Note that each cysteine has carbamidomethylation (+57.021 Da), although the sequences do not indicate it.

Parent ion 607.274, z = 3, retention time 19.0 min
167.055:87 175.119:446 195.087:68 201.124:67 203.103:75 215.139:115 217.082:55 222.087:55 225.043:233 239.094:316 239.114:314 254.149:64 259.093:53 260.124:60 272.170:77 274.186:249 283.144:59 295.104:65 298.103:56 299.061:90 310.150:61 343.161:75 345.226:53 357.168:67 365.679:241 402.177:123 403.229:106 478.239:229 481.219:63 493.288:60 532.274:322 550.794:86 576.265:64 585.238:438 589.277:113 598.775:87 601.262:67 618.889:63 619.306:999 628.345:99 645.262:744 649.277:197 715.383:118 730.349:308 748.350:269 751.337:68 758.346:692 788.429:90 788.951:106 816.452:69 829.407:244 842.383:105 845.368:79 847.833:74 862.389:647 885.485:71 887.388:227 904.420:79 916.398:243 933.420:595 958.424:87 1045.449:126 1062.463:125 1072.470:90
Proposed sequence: (+42.01)-THYSNIEANESEEVR
Probability: 0.99
Backbone bonds with an ion: 10 of 14
Fragment ions:
167.055 87 none
175.119 446 y1
195.087 68 none
201.124 67 none
203.103 75 none
215.139 115 none
217.082 55 ES internal
222.087 55 none
225.043 233 none
239.094 316 none
239.114 314 none
254.149 64 none
259.093 53 EE internal
260.124 60 none
272.170 77 none
274.186 249 y2
283.144 59 none
295.104 65 none
298.103 56 none
299.061 90 none
310.150 61 none
343.161 75 none
345.226 53 none
357.168 67 none
365.679 241 none
402.177 123 none
403.229 106 y3
478.239 229 none
481.219 63 none
493.288 60 none
532.274 322 y4
550.794 86 none
576.265 64 none
585.238 438 none
589.277 113 none
598.775 87 none
601.262 67 b10^2
618.889 63 none
619.306 999 y5
628.345 99 none
645.262 744 b5
649.277 197 none
715.383 118 none
730.349 308 a6
748.350 269 y6
751.337 68 none
758.346 692 b6
788.429 90 none
788.951 106 none
816.452 69 none
829.407 244 none
842.383 105 none
845.368 79 y7-NH3
847.833 74 none
862.389 647 y7
885.485 71 none
887.388 227 b7
904.420 79 none
916.398 243 y8-NH3
933.420 595 y8
958.424 87 b8
1045.449 126 y9-NH3
1062.463 125 y9
1072.470 90 b9

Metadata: The sample was sourced from Homo sapiens. The protease here was trypsin. The method of fragmentation was HCD.